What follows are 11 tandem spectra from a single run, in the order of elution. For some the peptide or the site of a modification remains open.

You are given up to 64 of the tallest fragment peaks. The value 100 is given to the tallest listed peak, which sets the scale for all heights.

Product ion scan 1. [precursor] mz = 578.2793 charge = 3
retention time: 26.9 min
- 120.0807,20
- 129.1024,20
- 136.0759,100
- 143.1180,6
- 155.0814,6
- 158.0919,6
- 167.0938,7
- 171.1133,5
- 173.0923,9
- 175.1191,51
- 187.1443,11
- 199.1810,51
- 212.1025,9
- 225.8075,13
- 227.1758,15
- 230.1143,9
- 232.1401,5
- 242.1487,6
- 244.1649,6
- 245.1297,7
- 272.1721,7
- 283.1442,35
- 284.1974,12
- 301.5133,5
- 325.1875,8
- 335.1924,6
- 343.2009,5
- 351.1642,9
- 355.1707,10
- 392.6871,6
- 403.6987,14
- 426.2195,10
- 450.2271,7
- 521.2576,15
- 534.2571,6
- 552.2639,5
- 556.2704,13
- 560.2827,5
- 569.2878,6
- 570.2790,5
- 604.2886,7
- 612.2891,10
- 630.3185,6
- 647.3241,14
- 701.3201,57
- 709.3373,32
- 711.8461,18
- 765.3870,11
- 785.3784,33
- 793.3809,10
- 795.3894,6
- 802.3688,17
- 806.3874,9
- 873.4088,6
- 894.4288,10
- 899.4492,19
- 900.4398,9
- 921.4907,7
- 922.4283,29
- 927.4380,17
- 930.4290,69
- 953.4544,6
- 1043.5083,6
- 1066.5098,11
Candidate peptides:
1) YFEARPYPPGEH(cam)GR, 90%
Fragment ions: 175.1191 (y1 +R), 232.1401 (y2 +G), 426.2195 (y3 +H(cam)), 612.2891 (y5 +GE), 709.3373 (y6 +P), 355.1707 (y6++), 806.3874 (y7 +P), 403.6987 (y7++), 1066.5098 (y9 +PY), 647.3241 (y11++ +AR), 711.8461 (y12++ +E), 785.3784 (y13++ +F), 927.4380 (b7), 158.0919 (y1-NH3), 552.2639 (b9-H2O++), 283.1442 (a2), 155.0814 (internal PG), 120.0807 (immonium F), 136.0759 (immonium Y)

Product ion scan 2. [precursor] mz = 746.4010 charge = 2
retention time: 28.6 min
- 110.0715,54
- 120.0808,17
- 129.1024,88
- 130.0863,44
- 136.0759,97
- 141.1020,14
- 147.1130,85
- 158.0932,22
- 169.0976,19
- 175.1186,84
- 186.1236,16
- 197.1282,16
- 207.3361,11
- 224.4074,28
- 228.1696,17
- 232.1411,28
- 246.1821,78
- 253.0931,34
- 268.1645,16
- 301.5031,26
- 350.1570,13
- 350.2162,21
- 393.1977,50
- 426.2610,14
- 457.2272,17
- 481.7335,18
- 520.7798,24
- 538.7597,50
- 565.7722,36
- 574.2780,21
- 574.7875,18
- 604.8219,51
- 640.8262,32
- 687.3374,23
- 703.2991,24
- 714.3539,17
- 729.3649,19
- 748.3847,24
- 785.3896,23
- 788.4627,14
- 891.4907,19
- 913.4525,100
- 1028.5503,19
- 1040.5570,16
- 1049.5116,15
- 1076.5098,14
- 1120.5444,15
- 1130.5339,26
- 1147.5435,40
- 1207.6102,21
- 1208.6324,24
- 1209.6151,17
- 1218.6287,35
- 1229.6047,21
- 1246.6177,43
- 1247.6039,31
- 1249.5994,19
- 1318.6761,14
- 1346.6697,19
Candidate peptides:
1) RSLGE(cam)NAQYAVVK, 25%
2) (cam)-RSLGENAQYAVVK, 15%
The site of the modification is ambiguous.
Fragment ions under the best match: 147.1130 (y1 +K), 246.1821 (y2 +V), 714.3539 (b6), 785.3896 (b7 +A), 393.1977 (b7++), 913.4525 (b8 +Q), 457.2272 (b8++), 1076.5098 (b9 +Y), 538.7597 (b9++), 1147.5435 (b10 +A), 574.2780 (b10++), 1246.6177 (b11 +V), 129.1024 (y1-H2O), 130.0863 (y1-NH3), 228.1696 (y2-H2O), 1318.6761 (y12-NH3), 1130.5339 (b10-NH3), 1218.6287 (a11), 136.0759 (immonium Y)

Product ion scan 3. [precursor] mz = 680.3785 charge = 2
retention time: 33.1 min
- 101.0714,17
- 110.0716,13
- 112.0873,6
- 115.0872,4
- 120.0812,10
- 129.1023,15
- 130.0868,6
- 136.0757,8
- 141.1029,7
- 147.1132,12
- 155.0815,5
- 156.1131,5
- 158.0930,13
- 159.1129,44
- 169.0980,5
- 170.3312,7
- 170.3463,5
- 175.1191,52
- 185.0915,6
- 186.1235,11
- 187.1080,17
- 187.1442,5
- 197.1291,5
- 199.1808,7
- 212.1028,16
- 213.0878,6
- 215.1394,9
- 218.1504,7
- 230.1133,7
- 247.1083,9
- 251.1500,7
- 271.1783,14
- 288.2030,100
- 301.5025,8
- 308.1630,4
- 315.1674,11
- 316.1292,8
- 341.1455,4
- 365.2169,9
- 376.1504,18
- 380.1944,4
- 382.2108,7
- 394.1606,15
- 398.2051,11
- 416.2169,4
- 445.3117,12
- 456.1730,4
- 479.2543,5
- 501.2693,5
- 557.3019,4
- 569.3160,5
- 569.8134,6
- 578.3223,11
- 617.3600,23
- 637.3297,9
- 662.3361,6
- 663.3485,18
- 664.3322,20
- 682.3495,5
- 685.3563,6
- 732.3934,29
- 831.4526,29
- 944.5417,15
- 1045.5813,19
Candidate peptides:
1) SVQTLVDGDK(cam)LK, 70%
Fragment ions: 147.1132 (y1 +K), 445.3117 (y3 +K(cam)L), 617.3600 (y5 +GD), 732.3934 (y6 +D), 831.4526 (y7 +V), 944.5417 (y8 +L), 1045.5813 (y9 +T), 187.1080 (b2 +SV), 315.1674 (b3 +Q), 416.2169 (b4 +T), 129.1023 (y1-H2O), 130.0868 (y1-NH3), 578.3223 (y10-H2O++), 169.0980 (b2-H2O), 398.2051 (b4-H2O), 159.1129 (a2), 101.0714 (immonium Q)

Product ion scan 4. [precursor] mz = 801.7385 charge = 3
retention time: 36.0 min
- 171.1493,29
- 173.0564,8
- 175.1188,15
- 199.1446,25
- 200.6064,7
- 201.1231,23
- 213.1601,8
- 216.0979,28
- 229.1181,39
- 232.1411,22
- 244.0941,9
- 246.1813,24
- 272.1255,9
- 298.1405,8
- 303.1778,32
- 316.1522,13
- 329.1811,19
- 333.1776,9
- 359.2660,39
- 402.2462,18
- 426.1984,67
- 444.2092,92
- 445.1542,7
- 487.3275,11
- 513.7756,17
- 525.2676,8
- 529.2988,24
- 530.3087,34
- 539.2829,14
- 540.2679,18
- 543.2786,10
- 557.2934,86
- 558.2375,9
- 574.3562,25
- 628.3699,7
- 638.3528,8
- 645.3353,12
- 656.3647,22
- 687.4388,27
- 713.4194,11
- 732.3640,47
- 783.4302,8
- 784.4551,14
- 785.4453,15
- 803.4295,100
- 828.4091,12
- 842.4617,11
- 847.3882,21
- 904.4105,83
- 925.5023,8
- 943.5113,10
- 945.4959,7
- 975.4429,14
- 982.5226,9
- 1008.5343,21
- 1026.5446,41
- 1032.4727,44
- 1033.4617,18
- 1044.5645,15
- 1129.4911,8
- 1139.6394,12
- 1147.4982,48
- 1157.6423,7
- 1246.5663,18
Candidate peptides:
1) VVITK(cam)DETTIVDGAGDSDQVAGR, 55%
2) VVITKD(cam)ETTIVDGAGDSDQVAGR, 10%
The site of the modification is ambiguous.
Fragment ions under the best match: 175.1188 (y1 +R), 232.1411 (y2 +G), 303.1778 (y3 +A), 402.2462 (y4 +V), 530.3087 (y5 +Q), 645.3353 (y6 +D), 732.3640 (y7 +S), 847.3882 (y8 +D), 904.4105 (y9 +G), 975.4429 (y10 +A), 1032.4727 (y11 +G), 1147.4982 (y12 +D), 1246.5663 (y13 +V), 199.1446 (b2 +VV), 713.4194 (b6), 842.4617 (b7 +E), 943.5113 (b8 +T), 1044.5645 (b9 +T), 1157.6423 (b10 +I), 1129.4911 (y12-H2O), 925.5023 (b8-H2O), 1026.5446 (b9-H2O), 513.7756 (b9-H2O++), 1139.6394 (b10-H2O), 171.1493 (a2), 173.0564 (internal DG), 213.1601 (internal VI), 216.0979 (internal DQ-CO), 244.0941 (internal DQ), 272.1255 (internal VDG)

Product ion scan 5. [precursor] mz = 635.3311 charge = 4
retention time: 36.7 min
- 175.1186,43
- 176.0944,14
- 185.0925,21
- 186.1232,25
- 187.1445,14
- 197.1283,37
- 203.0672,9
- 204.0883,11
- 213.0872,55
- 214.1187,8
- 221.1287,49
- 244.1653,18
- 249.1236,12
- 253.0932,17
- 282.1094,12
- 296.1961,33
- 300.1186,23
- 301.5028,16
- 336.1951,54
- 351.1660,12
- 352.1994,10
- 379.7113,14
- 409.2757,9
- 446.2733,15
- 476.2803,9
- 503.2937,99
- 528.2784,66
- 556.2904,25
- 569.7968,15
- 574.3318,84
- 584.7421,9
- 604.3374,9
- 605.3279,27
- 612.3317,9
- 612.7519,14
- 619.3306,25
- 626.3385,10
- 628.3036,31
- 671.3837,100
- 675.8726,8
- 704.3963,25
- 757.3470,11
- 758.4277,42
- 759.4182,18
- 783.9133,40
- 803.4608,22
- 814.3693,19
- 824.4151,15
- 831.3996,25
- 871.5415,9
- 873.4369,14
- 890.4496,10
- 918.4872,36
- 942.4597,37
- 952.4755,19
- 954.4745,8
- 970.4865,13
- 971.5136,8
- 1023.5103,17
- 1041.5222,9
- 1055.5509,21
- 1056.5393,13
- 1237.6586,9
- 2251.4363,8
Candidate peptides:
1) LREGGDEGKPVVLTDPDSPAGSALR as its M+2 isotope, 99%
Fragment ions: 175.1186 (y1 +R), 446.2733 (y4 +SAL), 503.2937 (y5 +G), 574.3318 (y6 +A), 671.3837 (y7 +P), 336.1951 (y7++), 379.7113 (y8++ +S), 873.4369 (y9 +D), 970.4865 (y10 +P), 628.3036 (b6), 757.3470 (b7 +E), 814.3693 (b8 +G), 942.4597 (b9 +K), 569.7968 (b11++ +PV), 1237.6586 (b12 +V), 619.3306 (b12++), 675.8726 (b13++ +L), 783.9133 (b15++ +TD), 952.4755 (y10-H2O), 185.0925 (internal SP), 186.1232 (internal GK), 197.1283 (internal PV), 203.0672 (internal DS), 213.0872 (internal DP), 282.1094 (internal PDS-H2O), 296.1961 (internal PVV), 300.1186 (internal PDS)

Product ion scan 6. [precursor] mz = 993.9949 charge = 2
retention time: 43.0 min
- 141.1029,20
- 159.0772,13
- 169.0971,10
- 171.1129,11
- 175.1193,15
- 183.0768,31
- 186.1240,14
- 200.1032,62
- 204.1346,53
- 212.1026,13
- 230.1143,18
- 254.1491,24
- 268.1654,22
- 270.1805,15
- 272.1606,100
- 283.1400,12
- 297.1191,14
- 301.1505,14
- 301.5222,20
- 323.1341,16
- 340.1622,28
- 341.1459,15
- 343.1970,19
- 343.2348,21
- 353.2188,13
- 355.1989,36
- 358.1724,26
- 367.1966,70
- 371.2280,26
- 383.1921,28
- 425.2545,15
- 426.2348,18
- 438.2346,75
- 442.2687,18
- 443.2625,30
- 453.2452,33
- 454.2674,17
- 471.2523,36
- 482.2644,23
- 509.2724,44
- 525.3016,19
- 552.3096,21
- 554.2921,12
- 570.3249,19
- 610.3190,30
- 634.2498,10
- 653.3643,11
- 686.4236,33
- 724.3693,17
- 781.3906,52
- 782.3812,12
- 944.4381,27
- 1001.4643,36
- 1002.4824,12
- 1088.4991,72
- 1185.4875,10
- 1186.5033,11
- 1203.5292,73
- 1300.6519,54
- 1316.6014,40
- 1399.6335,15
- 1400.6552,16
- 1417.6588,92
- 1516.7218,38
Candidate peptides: no reliable match

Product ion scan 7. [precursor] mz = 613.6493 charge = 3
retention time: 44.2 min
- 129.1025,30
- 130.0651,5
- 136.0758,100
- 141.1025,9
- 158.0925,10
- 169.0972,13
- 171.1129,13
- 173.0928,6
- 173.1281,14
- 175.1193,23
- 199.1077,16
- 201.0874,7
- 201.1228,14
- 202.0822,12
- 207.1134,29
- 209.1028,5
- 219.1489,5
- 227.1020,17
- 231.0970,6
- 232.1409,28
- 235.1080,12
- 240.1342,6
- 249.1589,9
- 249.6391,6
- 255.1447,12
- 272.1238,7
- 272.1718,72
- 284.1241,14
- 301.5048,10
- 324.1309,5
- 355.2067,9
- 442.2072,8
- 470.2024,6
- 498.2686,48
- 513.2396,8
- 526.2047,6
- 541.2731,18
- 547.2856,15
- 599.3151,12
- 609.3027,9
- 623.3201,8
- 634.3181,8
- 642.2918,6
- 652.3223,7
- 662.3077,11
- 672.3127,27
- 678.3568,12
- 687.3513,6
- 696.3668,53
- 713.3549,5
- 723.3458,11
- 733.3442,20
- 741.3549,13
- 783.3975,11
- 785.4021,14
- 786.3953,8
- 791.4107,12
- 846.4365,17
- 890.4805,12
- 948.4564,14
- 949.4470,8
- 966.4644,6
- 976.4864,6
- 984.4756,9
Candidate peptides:
1) APEGWTVISNSPTPEPR as its M+1 isotope, 90%
Fragment ions: 175.1193 (y1 +R), 272.1718 (y2 +P), 498.2686 (y4 +PE), 249.6391 (y4++), 599.3151 (y5 +T), 696.3668 (y6 +P), 783.3975 (y7 +S), 984.4756 (y9 +SN), 169.0972 (b2 +AP), 642.2918 (b6), 741.3549 (b7 +V), 158.0925 (y1-NH3), 255.1447 (y2-NH3), 678.3568 (y6-H2O), 966.4644 (y9-H2O), 723.3458 (b7-H2O), 141.1025 (a2), 284.1241 (internal PEG), 470.2024 (internal PEGW)

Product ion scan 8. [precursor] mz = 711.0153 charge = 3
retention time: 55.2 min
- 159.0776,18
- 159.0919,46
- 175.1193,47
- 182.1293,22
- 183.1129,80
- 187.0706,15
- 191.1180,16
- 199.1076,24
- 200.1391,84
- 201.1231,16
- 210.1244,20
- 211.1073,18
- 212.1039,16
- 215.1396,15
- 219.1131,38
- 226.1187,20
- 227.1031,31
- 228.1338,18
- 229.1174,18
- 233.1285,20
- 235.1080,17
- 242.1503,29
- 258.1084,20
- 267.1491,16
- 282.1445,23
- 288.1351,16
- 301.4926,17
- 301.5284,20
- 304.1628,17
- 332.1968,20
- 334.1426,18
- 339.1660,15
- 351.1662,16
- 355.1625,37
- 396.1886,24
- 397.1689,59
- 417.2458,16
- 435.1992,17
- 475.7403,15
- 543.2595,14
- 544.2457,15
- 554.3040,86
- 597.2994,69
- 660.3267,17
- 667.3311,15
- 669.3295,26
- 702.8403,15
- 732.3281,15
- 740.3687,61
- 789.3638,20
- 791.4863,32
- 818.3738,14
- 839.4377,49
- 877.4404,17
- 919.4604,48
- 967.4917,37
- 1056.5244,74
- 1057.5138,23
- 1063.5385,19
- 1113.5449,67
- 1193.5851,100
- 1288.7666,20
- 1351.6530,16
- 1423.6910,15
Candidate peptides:
1) QVADFFAGTPEQVADHLER as its M+1 isotope, 99%
Fragment ions: 175.1193 (y1 +R), 304.1628 (y2 +E), 417.2458 (y3 +L), 554.3040 (y4 +H), 669.3295 (y5 +D), 740.3687 (y6 +A), 839.4377 (y7 +V), 967.4917 (y8 +Q), 1193.5851 (y10 +PE), 597.2994 (y10++), 1351.6530 (y12 +GT), 228.1338 (b2 +QV), 475.7403 (y8-NH3++), 667.3311 (y12-H2O++), 702.8403 (y13-H2O++), 210.1244 (b2-H2O), 211.1073 (b2-NH3), 282.1445 (b3-NH3), 396.1886 (b4-H2O), 397.1689 (b4-NH3), 543.2595 (b5-H2O), 544.2457 (b5-NH3), 818.3738 (b8-H2O), 200.1391 (a2), 159.0776 (internal GT), 187.0706 (internal AD), 191.1180 (internal FA-CO), 199.1076 (internal TP), 219.1131 (internal FA), 227.1031 (internal PE), 258.1084 (internal EQ), 355.1625 (internal PEQ)

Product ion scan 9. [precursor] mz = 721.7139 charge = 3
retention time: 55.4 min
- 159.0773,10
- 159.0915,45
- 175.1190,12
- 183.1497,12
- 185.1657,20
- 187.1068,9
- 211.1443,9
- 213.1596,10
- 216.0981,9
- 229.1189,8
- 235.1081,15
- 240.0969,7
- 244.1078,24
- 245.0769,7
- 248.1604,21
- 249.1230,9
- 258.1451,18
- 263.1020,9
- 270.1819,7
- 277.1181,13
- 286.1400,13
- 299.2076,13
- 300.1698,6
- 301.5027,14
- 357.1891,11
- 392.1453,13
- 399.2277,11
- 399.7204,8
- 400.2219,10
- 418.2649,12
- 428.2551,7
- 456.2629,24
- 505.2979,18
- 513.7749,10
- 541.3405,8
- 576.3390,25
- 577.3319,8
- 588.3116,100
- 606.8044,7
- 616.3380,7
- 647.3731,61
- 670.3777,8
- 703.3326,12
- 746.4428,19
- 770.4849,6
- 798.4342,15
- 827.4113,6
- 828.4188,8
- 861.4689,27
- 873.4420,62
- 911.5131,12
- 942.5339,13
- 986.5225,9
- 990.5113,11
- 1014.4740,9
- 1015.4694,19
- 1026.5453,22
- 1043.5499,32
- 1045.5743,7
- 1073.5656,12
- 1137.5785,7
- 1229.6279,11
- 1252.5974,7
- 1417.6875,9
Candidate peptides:
1) LK(cam)ELEQIDFEDVAASGLTK, 40%
2) (cam)-LKELEQIDFEDVAASGLTK, 30%
The site of the modification is ambiguous.
Fragment ions under the best match: 248.1604 (y2 +TK), 418.2649 (y4 +GL), 505.2979 (y5 +S), 576.3390 (y6 +A), 647.3731 (y7 +A), 746.4428 (y8 +V), 861.4689 (y9 +D), 990.5113 (y10 +E), 1137.5785 (y11 +F), 1252.5974 (y12 +D), 299.2076 (b2 +LK(cam)), 428.2551 (b3 +E), 541.3405 (b4 +L), 670.3777 (b5 +E), 798.4342 (b6 +Q), 399.7204 (b6++), 911.5131 (b7 +I), 456.2629 (b7++), 1026.5453 (b8 +D), 513.7749 (b8++), 1417.6875 (b11 +FED), 873.4420 (b15++), 159.0773 (internal AS), 216.0981 (internal ASG), 229.1189 (internal ID), 235.1081 (internal DF-CO), 245.0769 (internal ED), 249.1230 (internal FE-CO), 258.1451 (internal SGL), 263.1020 (internal DF), 277.1181 (internal FE), 286.1400 (internal DVA), 392.1453 (internal DFE)

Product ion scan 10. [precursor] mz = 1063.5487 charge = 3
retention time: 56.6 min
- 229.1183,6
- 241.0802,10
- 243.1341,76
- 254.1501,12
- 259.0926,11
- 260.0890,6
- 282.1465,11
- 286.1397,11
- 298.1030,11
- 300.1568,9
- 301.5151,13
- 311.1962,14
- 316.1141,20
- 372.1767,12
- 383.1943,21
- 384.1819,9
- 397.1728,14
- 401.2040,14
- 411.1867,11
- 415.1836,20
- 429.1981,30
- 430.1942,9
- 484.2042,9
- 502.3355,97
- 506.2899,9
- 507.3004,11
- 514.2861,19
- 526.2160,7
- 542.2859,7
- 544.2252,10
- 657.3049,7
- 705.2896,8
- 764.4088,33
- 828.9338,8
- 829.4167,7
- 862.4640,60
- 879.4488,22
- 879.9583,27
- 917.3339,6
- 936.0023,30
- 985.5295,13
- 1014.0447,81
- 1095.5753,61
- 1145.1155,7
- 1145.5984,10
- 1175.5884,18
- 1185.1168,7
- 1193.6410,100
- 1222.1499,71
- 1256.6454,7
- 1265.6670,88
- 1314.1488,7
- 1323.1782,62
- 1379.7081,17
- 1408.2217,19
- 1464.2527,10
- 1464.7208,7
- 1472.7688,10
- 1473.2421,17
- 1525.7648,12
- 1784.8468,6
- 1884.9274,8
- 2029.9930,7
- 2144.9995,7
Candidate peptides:
1) IEEGLDSGPVYGVITEPVRPTDTSGDLLTR as its M+2 isotope, 99%
Fragment ions: 502.3355 (y4), 862.4640 (y8), 1175.5884 (y11 +PTD), 764.4088 (y14++ +PVR), 828.9338 (y15++ +E), 879.4488 (y16++ +T), 936.0023 (y17++ +I), 985.5295 (y18++ +V), 1014.0447 (y19++ +G), 1095.5753 (y20++ +Y), 1145.1155 (y21++ +V), 1193.6410 (y22++ +P), 1222.1499 (y23++ +G), 1265.6670 (y24++ +S), 1323.1782 (y25++ +D), 1379.7081 (y26++ +L), 1408.2217 (y27++ +G), 1472.7688 (y28++ +E), 243.1341 (b2 +IE), 372.1767 (b3 +E), 429.1981 (b4 +G), 542.2859 (b5 +L), 657.3049 (b6 +D), 1185.1168 (y22-NH3++), 1256.6454 (y24-H2O++), 1314.1488 (y25-H2O++), 1464.2527 (y28-NH3++), 411.1867 (b4-H2O), 401.2040 (a4), 514.2861 (a5), 229.1183 (internal LD), 241.0802 (internal EE-H2O), 254.1501 (internal GPV), 259.0926 (internal EE), 260.0890 (internal DSG), 282.1465 (internal EGL-H2O), 286.1397 (internal GLD), 298.1030 (internal EEG-H2O), 300.1568 (internal EGL), 316.1141 (internal EEG), 415.1836 (internal EGLD), 879.9583 (y16++ 13C)

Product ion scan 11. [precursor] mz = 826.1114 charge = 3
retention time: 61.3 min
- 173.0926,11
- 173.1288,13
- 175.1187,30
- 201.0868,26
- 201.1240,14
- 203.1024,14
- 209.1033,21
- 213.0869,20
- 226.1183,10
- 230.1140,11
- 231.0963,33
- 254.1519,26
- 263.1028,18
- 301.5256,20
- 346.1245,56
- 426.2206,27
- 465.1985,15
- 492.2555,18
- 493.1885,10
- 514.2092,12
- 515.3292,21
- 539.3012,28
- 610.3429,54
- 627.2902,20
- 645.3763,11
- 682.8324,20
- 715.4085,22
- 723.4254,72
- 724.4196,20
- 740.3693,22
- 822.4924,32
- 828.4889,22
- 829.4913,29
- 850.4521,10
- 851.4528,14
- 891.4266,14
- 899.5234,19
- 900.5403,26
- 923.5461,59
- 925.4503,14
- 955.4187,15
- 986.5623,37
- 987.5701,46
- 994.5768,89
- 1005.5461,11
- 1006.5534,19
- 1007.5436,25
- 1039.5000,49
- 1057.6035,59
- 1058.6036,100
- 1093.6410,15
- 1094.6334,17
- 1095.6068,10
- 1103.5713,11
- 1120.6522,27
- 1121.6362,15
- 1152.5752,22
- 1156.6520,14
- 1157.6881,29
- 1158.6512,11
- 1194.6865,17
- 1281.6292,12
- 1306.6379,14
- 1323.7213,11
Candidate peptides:
1) SMTGHLLGGAGGIETVATVLALHNR as its M+1 isotope, 99%
Fragment ions: 175.1187 (y1 +R), 426.2206 (y3 +HN), 539.3012 (y4 +L), 610.3429 (y5 +A), 723.4254 (y6 +L), 822.4924 (y7 +V), 923.5461 (y8 +T), 994.5768 (y9 +A), 1093.6410 (y10 +V), 1194.6865 (y11 +T), 1323.7213 (y12 +E), 514.2092 (b5), 627.2902 (b6 +L), 740.3693 (b7 +L), 925.4503 (b10 +GGA), 1039.5000 (b12 +GG), 1152.5752 (b13 +I), 1281.6292 (b14 +E), 682.8324 (b15-H2O++)

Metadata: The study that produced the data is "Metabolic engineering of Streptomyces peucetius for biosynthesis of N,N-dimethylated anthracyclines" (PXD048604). The sample comes from Streptomyces peucetius subsp. caesius. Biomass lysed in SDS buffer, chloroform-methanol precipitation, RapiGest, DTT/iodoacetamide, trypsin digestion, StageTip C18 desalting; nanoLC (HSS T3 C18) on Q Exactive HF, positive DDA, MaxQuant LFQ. Digestion enzyme: trypsin. How were the spectra acquired? On Q Exactive HF, using HCD.